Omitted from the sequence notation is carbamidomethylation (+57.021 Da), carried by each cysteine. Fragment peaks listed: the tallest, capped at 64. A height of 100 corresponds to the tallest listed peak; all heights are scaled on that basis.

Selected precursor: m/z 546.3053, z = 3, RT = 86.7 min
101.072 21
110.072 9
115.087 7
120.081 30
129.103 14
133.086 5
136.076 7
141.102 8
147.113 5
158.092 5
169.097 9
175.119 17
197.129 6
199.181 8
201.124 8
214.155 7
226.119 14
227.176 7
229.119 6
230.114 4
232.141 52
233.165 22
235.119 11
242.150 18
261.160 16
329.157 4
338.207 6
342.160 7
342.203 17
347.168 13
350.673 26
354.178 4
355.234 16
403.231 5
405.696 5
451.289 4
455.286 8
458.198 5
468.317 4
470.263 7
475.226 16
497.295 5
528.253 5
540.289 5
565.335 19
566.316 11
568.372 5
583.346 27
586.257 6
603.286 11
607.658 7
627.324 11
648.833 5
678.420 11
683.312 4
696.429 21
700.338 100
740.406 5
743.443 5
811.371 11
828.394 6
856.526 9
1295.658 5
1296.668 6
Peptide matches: {"QLLLDILQPQQN[+0.9840]GR": "99%"}
Modifications: deamidation on N12
Elemental formula: C71H121N21O23
Calculated monoisotopic mass: 1635.8944 Da
Precursor error: -0.2 ppm
Matched intensity: 69%
Bonds covered: 12 of 13
Taxon: Homo sapiens
Precursor neutral mass: 1635.894 Da
Matched peaks:
y1+: 175.119
y2+: 232.141
y3+: 347.168
y4+: 475.226
y5+: 603.286
y6+: 700.338
y6++: 350.673
y7+: 828.394
b2+: 242.150
b3+: 355.234
b4+: 468.317
b5+: 583.346
b6+: 696.429
y1-NH3+: 158.092
y3-H2O+: 329.157
y4-NH3+: 458.198
y5-NH3+: 586.257
y6-NH3+: 683.312
y6-NH3++: 342.160
y7-NH3+: 811.371
b3-NH3+: 338.207
b4-NH3+: 451.289
b5-H2O+: 565.335
b5-NH3+: 566.316
b6-H2O+: 678.420
a1+: 101.072
a2+: 214.155
internal LL-CO: 199.181
internal LD-CO: 201.124
internal QP: 226.119
internal LL: 227.176
internal LD: 229.119
internal LLD: 342.203
internal QPQ: 354.178
internal LLLD: 455.286
internal DILQ: 470.263
Likely interfering peptide: LFVPALDKPETDLLSHLDR, charge 4, m/z 545.55; its peaks: b2+ 261.160, y3+ 403.231, y4+ 540.289, y5+ 627.324, y6+ 740.406, y11+ 1295.658

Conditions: organism=Homo sapiens. Enzyme: trypsin. Acquired with HCD fragmentation.